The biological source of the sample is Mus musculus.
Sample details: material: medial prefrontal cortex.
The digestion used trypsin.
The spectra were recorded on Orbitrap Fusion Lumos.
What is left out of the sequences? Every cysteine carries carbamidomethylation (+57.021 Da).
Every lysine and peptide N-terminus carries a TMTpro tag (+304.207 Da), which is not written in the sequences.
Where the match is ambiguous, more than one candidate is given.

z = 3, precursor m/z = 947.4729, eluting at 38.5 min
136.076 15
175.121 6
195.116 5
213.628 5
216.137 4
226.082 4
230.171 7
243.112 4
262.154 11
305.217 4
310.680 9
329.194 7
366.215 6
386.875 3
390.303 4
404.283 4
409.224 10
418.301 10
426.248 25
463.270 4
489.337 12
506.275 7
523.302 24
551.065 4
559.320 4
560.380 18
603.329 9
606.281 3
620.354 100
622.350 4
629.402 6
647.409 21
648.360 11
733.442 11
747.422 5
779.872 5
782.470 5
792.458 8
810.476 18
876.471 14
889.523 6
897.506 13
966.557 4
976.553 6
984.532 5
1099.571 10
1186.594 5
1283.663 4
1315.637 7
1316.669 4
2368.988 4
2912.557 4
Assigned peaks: 620.354 [y6], 426.248 [y4], 523.302 [y5], 647.409 [b4], 560.380 [b3], 810.476 [b5], 136.076 [immonium Y], 897.506 [b6], 489.337 [b2], 733.442 [y7], 262.154 [y5 2+], 418.301 [b1], 1099.571 [b8], 409.224 [y4-NH3], 310.680 [y6 2+], 603.329 [y6-NH3], 792.458 [b5-H2O], 506.275 [y5-NH3], 1315.637 [b10], 329.194 [y3], 629.402 [b4-H2O], 976.553 [y10], 175.121 [y1], 889.523 [y9], 984.532 [b7], 195.116 [int PP], 213.628 [y4 2+], 1186.594 [b9], 390.303 [a1], 243.112 [int NQ], 305.217 [intact tag], 1283.663 [y13]
Peptide matches:
  LAASYSSDSENQGSYSGVIPPPPGR	near certain, 99%
PTMs: only the fixed ones
Formula: C117[13C]7H191N31[15N]2O43
Precursor error: +0.7 ppm
Protein: RalBP1-associated Eps domain-containing protein 1 (Reps1, O54916)
Residues: 112-136
Taxon: Mus musculus
Order not fixed by the main ion series: N11-Q12, G13-Y15, G17-V18, P23-G24